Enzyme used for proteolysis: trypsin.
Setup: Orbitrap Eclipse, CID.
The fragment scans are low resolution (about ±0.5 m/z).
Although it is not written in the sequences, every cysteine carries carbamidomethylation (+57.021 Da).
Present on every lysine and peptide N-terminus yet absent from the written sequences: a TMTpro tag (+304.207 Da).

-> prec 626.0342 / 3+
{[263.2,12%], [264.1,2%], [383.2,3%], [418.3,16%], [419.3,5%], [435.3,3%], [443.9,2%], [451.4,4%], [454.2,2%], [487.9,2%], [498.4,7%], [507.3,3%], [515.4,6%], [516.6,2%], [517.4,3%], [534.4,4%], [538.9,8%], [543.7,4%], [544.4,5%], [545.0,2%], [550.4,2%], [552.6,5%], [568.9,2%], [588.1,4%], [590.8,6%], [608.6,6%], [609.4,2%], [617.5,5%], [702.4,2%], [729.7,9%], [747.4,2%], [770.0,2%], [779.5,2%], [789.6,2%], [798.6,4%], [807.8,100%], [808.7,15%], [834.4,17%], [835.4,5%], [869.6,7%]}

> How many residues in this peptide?
It has 13 residues.

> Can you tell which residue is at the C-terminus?
Phenylalanine, F.

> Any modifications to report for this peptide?
Modifications to report: none.

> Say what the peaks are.
263.2 is y2; 789.6 is y6; 418.3 is b1; 747.4 is b4; 544.4 is b7 2+; 729.7 is b10 2+; 807.8 is b11 2+

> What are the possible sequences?
ISLEVQLEQLRPF (99%)

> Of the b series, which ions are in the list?
b1, b4, b7, b10 and b11.